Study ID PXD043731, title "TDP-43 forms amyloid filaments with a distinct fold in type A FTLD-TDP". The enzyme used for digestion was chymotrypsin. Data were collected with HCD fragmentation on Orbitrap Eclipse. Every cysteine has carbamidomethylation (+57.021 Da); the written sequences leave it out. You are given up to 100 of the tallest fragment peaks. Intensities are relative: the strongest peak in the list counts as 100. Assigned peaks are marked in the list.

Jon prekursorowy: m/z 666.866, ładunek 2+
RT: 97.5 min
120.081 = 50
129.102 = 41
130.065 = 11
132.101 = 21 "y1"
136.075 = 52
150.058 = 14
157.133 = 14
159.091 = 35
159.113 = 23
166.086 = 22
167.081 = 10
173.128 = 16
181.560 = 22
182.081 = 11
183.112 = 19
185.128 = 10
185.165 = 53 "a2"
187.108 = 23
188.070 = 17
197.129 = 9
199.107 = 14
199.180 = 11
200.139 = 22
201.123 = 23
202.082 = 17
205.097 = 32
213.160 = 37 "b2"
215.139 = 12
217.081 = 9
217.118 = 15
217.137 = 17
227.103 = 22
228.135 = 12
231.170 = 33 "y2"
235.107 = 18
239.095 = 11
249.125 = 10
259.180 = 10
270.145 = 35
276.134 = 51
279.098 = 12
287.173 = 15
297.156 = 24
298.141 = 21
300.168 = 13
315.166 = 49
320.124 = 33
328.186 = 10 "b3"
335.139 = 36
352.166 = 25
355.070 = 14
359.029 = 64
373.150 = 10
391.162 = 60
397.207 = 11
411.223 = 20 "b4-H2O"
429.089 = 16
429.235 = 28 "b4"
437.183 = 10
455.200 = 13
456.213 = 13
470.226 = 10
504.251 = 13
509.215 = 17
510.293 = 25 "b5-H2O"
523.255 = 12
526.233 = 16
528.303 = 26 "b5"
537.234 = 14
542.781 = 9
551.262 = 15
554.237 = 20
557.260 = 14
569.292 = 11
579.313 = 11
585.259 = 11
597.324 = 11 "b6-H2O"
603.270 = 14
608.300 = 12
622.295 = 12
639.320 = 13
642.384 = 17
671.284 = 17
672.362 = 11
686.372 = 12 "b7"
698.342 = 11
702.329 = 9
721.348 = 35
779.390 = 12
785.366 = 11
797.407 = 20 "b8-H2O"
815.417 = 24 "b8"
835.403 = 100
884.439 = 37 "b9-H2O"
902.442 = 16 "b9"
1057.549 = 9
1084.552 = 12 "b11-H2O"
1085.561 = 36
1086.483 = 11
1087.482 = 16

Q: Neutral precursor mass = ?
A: Evaluating 2 × (m/z − 1.00728) gives 1331.717 Da.

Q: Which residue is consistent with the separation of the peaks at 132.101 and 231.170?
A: Gap: 99.069 | Match: valine (V) | Residue mass: 99.068

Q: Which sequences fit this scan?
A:
#1 IVDTVSAESLSVL | near certain, 99%

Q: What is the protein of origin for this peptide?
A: Alanine--tRNA ligase, mitochondrial (AARS2, Q5JTZ9), residues 884 to 896.

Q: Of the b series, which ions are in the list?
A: b2, b3, b4, b5, b7, b8 and b9.

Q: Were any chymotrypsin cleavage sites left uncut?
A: Yes, 1: after L10.

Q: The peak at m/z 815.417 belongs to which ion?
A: You are looking at b8 at m/z 815.417, which corresponds to the first 8 residues (IVDTVSAE), charge 1+.